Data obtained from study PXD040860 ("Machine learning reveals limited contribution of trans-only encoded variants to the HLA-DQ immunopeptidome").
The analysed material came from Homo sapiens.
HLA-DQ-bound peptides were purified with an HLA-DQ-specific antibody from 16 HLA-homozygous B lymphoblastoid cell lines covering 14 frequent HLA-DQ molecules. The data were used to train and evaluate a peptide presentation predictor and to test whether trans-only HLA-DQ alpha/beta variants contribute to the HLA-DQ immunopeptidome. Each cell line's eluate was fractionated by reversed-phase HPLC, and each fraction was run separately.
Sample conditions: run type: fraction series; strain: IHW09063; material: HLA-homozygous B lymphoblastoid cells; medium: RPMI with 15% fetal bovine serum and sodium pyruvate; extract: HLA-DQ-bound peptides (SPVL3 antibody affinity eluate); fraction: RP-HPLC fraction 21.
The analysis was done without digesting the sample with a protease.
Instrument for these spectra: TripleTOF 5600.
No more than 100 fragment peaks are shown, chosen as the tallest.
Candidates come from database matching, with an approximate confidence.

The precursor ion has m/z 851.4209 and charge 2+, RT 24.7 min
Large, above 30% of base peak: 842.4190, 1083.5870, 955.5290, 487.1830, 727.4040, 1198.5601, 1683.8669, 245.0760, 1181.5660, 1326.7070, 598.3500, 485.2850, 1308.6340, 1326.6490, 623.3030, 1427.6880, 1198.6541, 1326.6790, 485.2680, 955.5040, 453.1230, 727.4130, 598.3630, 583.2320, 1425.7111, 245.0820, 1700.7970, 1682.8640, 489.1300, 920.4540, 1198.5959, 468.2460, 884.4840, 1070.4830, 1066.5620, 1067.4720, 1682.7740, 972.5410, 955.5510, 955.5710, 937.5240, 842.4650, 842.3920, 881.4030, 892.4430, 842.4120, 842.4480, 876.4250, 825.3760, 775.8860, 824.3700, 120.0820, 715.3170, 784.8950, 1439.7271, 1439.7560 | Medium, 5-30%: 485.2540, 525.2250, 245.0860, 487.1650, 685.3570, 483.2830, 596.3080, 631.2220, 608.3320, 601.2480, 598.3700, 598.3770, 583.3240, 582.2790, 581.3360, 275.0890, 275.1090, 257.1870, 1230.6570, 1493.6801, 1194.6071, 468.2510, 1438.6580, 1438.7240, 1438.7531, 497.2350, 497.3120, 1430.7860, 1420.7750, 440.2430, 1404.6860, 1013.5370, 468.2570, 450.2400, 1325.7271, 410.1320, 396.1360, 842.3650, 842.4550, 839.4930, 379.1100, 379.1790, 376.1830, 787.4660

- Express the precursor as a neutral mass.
  The value is 1700.827 Da, the product of (m/z − 1.00728) and 2.

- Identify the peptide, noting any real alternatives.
  KIDQIEDLQDQLED
Probability: 0.99

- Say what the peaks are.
  485.27: b4, 598.35: b5, 727.40: b6, 842.42: b7, 955.50: b8, 1083.59: b9, 1198.60: b10, 1326.65: b11, 1439.73: b12, 784.90: b13²⁺, 245.08: y2-H2O, 601.25: y5-H2O, 842.39: y7-H2O, 468.25: b4-NH3, 581.34: b5-NH3, 825.38: b7-NH3, 1066.56: b9-NH3, 1181.57: b10-NH3, 1308.63: b11-H2O, 775.89: b13-H2O²⁺, 842.41: precursor-H2O²⁺

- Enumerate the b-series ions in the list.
  b4, b5, b6, b7, b8, b9, b10, b11, b12 and b13.

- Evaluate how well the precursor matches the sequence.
  The m/z should be 851.4125 in theory, so the error is +9.8 ppm.

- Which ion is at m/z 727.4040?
  m/z 727.4040 = b6; the first 6 residues (KIDQIE), charge 1+.

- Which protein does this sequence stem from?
  Charged multivesicular body protein 5 (CHMP5, Q9NZZ3), residues 124 to 137.